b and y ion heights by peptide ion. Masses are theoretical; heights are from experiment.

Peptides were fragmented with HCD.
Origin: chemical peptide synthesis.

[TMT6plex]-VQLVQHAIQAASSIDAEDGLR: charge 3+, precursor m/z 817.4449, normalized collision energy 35
- m/z 175.119 intensité 310 (y1)
- m/z 288.203 intensité 30 (y2)
- m/z 329.239 intensité 190 (b1)
- m/z 345.224 intensité 589 (y3)
- m/z 457.297 intensité 150 (b2)
- m/z 460.251 intensité 80 (y4)
- m/z 467.787 intensité 859 (b6^2)
- m/z 503.306 intensité 849 (b7^2)
- m/z 559.848 intensité 220 (b8^2)
- m/z 570.381 intensité 340 (b3)
- m/z 623.877 intensité 210 (b9^2)
- m/z 659.396 intensité 130 (b10^2)
- m/z 660.331 intensité 320 (y6)
- m/z 669.450 intensité 410 (b4)
- m/z 694.914 intensité 30 (b11^2)
- m/z 775.358 intensité 70 (y7)
- m/z 797.508 intensité 999 (b5)
- m/z 888.442 intensité 90 (y8)
- m/z 934.567 intensité 100 (b6)
- m/z 975.474 intensité 130 (y9)
- m/z 1005.604 intensité 80 (b7)
- m/z 1062.506 intensité 240 (y10)
- m/z 1118.688 intensité 40 (b8)
- m/z 1133.543 intensité 300 (y11)
- m/z 1204.580 intensité 280 (y12)
- m/z 1332.639 intensité 180 (y13)
- m/z 1445.723 intensité 180 (y14)
- m/z 1516.760 intensité 70 (y15)

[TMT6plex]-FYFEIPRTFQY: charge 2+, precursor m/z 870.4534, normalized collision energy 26
- m/z 377.239 intensité 519 (b1)
- m/z 540.302 intensité 360 (b2)
- m/z 591.829 intensité 170 (b7^2)
- m/z 642.353 intensité 90 (b8^2)
- m/z 687.370 intensité 200 (b3)
- m/z 779.916 intensité 440 (b10^2)
- m/z 811.410 intensité 589 (y6)
- m/z 816.413 intensité 729 (b4)
- m/z 924.494 intensité 639 (y7)
- m/z 929.497 intensité 999 (b5)
- m/z 1053.536 intensité 220 (y8)
- m/z 1200.605 intensité 549 (y9)
- m/z 1363.668 intensité 869 (y10)

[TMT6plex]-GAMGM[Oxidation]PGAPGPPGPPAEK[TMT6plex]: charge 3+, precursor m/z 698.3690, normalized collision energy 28
- m/z 376.276 intensité 85 (y1)
- m/z 385.734 intensité 149 (y5^2)
- m/z 462.771 intensité 42 (y7^2)
- m/z 505.318 intensité 42 (y2)
- m/z 511.298 intensité 999 (y8^2)
- m/z 539.808 intensité 85 (y9^2)
- m/z 546.291 intensité 64 (b4)
- m/z 588.335 intensité 723 (y10^2)
- m/z 623.853 intensité 21 (y11^2)
- m/z 673.408 intensité 42 (y4)
- m/z 693.326 intensité 319 (b5)
- m/z 700.890 intensité 42 (y13^2)
- m/z 770.461 intensité 170 (y5)
- m/z 827.482 intensité 106 (y6)
- m/z 847.400 intensité 85 (b7)
- m/z 918.438 intensité 468 (b8)
- m/z 924.535 intensité 234 (y7)
- m/z 1021.588 intensité 128 (y8)
- m/z 1072.512 intensité 85 (b10)
- m/z 1078.609 intensité 64 (y9)
- m/z 1175.662 intensité 128 (y10)

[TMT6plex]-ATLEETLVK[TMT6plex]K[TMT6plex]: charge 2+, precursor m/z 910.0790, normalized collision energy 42
- m/z 301.207 intensité 999 (b1)
- m/z 376.276 intensité 839 (y1)
- m/z 402.255 intensité 969 (b2)
- m/z 515.339 intensité 420 (b3)
- m/z 644.382 intensité 709 (b4)
- m/z 733.534 intensité 729 (y2)
- m/z 759.979 intensité 90 (y9^2)
- m/z 773.424 intensité 549 (b5)
- m/z 832.602 intensité 360 (y3)
- m/z 874.472 intensité 659 (b6)
- m/z 945.686 intensité 210 (y4)
- m/z 987.556 intensité 410 (b7)
- m/z 1046.734 intensité 220 (y5)
- m/z 1086.624 intensité 240 (b8)
- m/z 1175.776 intensité 130 (y6)
- m/z 1304.819 intensité 110 (y7)
- m/z 1417.903 intensité 50 (y8)
- m/z 1443.882 intensité 60 (b9)
- m/z 1518.951 intensité 60 (y9)

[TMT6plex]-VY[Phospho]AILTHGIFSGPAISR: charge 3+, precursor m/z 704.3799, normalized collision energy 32
- m/z 175.119 intensité 80 (y1)
- m/z 262.151 intensité 40 (y2)
- m/z 329.239 intensité 80 (b1)
- m/z 375.235 intensité 20 (y3)
- m/z 543.325 intensité 110 (y5)
- m/z 554.294 intensité 310 (b7^2)
- m/z 571.309 intensité 490 (y11^2)
- m/z 582.804 intensité 999 (b8^2)
- m/z 600.346 intensité 210 (y6)
- m/z 621.833 intensité 150 (y12^2)
- m/z 639.346 intensité 420 (b9^2)
- m/z 643.305 intensité 120 (b3)
- m/z 687.378 intensité 380 (y7)
- m/z 712.881 intensité 150 (b10^2)
- m/z 756.389 intensité 380 (b4)
- m/z 784.907 intensité 50 (b12^2)
- m/z 834.447 intensité 689 (y8)
- m/z 868.952 intensité 60 (b14^2)
- m/z 869.474 intensité 380 (b5)
- m/z 891.951 intensité 10 (y16^2)
- m/z 925.494 intensité 30 (b15^2)
- m/z 947.531 intensité 230 (y9)
- m/z 969.010 intensité 30 (b16^2)
- m/z 970.521 intensité 120 (b6)
- m/z 1004.552 intensité 739 (y10)
- m/z 1141.611 intensité 90 (y11)
- m/z 1242.659 intensité 50 (y12)

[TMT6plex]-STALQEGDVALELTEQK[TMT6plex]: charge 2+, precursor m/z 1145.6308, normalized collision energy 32
- m/z 317.202 intensité 360 (b1)
- m/z 376.276 intensité 779 (y1)
- m/z 418.250 intensité 490 (b2)
- m/z 489.287 intensité 979 (b3)
- m/z 504.334 intensité 819 (y2)
- m/z 602.371 intensité 999 (b4)
- m/z 633.377 intensité 420 (y3)
- m/z 716.398 intensité 30 (y11^2)
- m/z 730.430 intensité 779 (b5)
- m/z 734.425 intensité 579 (y4)
- m/z 847.509 intensité 539 (y5)
- m/z 859.472 intensité 679 (b6)
- m/z 916.494 intensité 140 (b7)
- m/z 976.551 intensité 420 (y6)
- m/z 1031.521 intensité 909 (b8)
- m/z 1089.635 intensité 310 (y7)
- m/z 1130.589 intensité 430 (b9)
- m/z 1160.672 intensité 420 (y8)
- m/z 1201.626 intensité 280 (b10)
- m/z 1259.741 intensité 370 (y9)
- m/z 1314.710 intensité 170 (b11)
- m/z 1374.768 intensité 50 (y10)
- m/z 1431.789 intensité 220 (y11)
- m/z 1443.753 intensité 110 (b12)
- m/z 1556.837 intensité 60 (b13)
- m/z 1560.832 intensité 130 (y12)
- m/z 1688.890 intensité 60 (y13)

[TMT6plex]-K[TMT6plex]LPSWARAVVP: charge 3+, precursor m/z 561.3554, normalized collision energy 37
- m/z 116.071 intensité 986 (y1)
- m/z 215.139 intensité 192 (y2)
- m/z 294.218 intensité 999 (b1^2)
- m/z 350.760 intensité 973 (b2^2)
- m/z 442.802 intensité 218 (b4^2)
- m/z 535.842 intensité 384 (b5^2)
- m/z 571.360 intensité 179 (b6^2)
- m/z 587.428 intensité 179 (b1)
- m/z 612.383 intensité 51 (y6)
- m/z 649.411 intensité 166 (b7^2)
- m/z 684.929 intensité 179 (b8^2)
- m/z 734.464 intensité 602 (b9^2)
- m/z 783.998 intensité 487 (b10^2)
- m/z 798.462 intensité 115 (y7)
- m/z 885.494 intensité 230 (y8)
- m/z 982.547 intensité 768 (y9)
- m/z 1095.631 intensité 141 (y10)

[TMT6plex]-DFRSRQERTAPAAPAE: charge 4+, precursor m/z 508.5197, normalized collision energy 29
- m/z 148.060 intensité 160 (y1)
- m/z 219.098 intensité 20 (y2)
- m/z 316.150 intensité 110 (y3)
- m/z 345.197 intensité 130 (b1)
- m/z 513.938 intensité 30 (y14^3)
- m/z 548.964 intensité 100 (b12^3)
- m/z 562.961 intensité 150 (y15^3)
- m/z 572.643 intensité 999 (b13^3)
- m/z 604.994 intensité 100 (b14^3)
- m/z 628.673 intensité 370 (b15^3)
- m/z 822.942 intensité 20 (b12^2)
- m/z 858.461 intensité 30 (b13^2)

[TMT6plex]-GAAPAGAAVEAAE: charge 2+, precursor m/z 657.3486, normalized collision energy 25
- m/z 148.060 intensité 242 (y1)
- m/z 219.098 intensité 272 (y2)
- m/z 290.135 intensité 182 (y3)
- m/z 419.177 intensité 182 (y4)
- m/z 429.266 intensité 151 (b3)
- m/z 518.246 intensité 61 (y5)
- m/z 597.356 intensité 91 (b5)
- m/z 654.377 intensité 91 (b6)
- m/z 725.414 intensité 424 (b7)
- m/z 796.451 intensité 999 (b8)
- m/z 895.520 intensité 424 (b9)
- m/z 1024.562 intensité 242 (b10)
- m/z 1095.600 intensité 121 (b11)

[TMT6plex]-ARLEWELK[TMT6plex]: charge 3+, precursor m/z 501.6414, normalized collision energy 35
- m/z 229.158 intensité 200 (b2^2)
- m/z 245.184 intensité 33 (y2^2)
- m/z 285.700 intensité 33 (b3^2)
- m/z 350.221 intensité 633 (b4^2)
- m/z 376.276 intensité 733 (y1)
- m/z 443.261 intensité 67 (b5^2)
- m/z 457.308 intensité 33 (b2)
- m/z 489.360 intensité 999 (y2)
- m/z 507.782 intensité 566 (b6^2)
- m/z 564.324 intensité 133 (b7^2)
- m/z 618.402 intensité 466 (y3)
- m/z 699.435 intensité 100 (b4)
- m/z 804.482 intensité 233 (y4)
- m/z 1014.557 intensité 67 (b6)

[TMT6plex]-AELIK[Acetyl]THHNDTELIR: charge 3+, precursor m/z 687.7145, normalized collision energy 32
- m/z 175.119 intensité 529 (y1)
- m/z 288.203 intensité 40 (y2)
- m/z 301.207 intensité 120 (b1)
- m/z 401.287 intensité 190 (y3)
- m/z 413.765 intensité 70 (b5^2)
- m/z 430.250 intensité 200 (b2)
- m/z 464.289 intensité 50 (b6^2)
- m/z 499.257 intensité 589 (y8^2)
- m/z 532.819 intensité 220 (b7^2)
- m/z 543.334 intensité 330 (b3)
- m/z 567.786 intensité 250 (y9^2)
- m/z 601.348 intensité 170 (b8^2)
- m/z 631.377 intensité 430 (y5)
- m/z 656.418 intensité 999 (b4)
- m/z 658.370 intensité 150 (b9^2)
- m/z 703.363 intensité 100 (y11^2)
- m/z 715.883 intensité 300 (b10^2)
- m/z 746.404 intensité 210 (y6)
- m/z 826.524 intensité 390 (b5)
- m/z 830.928 intensité 310 (b12^2)
- m/z 860.447 intensité 669 (y7)
- m/z 887.470 intensité 140 (b13^2)
- m/z 927.571 intensité 220 (b6)
- m/z 997.506 intensité 519 (y8)
- m/z 1064.630 intensité 150 (b7)
- m/z 1134.565 intensité 120 (y9)
- m/z 1235.613 intensité 90 (y10)

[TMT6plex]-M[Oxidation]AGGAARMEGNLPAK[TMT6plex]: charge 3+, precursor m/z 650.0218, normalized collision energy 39
- m/z 272.686 intensité 220 (y3^2)
- m/z 329.228 intensité 10 (y4^2)
- m/z 376.276 intensité 450 (y1)
- m/z 377.206 intensité 60 (b1)
- m/z 386.250 intensité 50 (y5^2)
- m/z 430.734 intensité 40 (b7^2)
- m/z 447.313 intensité 190 (y2)
- m/z 448.243 intensité 10 (b2)
- m/z 505.264 intensité 10 (b3)
- m/z 544.366 intensité 999 (y3)
- m/z 560.776 intensité 20 (b9^2)
- m/z 562.286 intensité 20 (b4)
- m/z 622.853 intensité 20 (y9^2)
- m/z 633.323 intensité 60 (b5)
- m/z 646.308 intensité 40 (b11^2)
- m/z 657.450 intensité 70 (y4)
- m/z 658.371 intensité 20 (y10^2)
- m/z 693.890 intensité 30 (y11^2)
- m/z 702.850 intensité 10 (b12^2)
- m/z 704.360 intensité 20 (b6)
- m/z 722.401 intensité 50 (y12^2)
- m/z 750.911 intensité 150 (y13^2)
- m/z 771.493 intensité 20 (y5)
- m/z 786.430 intensité 350 (y14^2)
- m/z 1088.597 intensité 40 (y8)

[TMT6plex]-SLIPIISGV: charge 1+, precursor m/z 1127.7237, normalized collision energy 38
- m/z 175.108 intensité 10 (y2)
- m/z 262.140 intensité 20 (y3)
- m/z 317.202 intensité 390 (b1)
- m/z 375.224 intensité 20 (y4)
- m/z 430.286 intensité 999 (b2)
- m/z 543.370 intensité 569 (b3)
- m/z 585.361 intensité 20 (y6)
- m/z 640.423 intensité 40 (b4)
- m/z 753.507 intensité 70 (b5)
- m/z 866.591 intensité 10 (b6)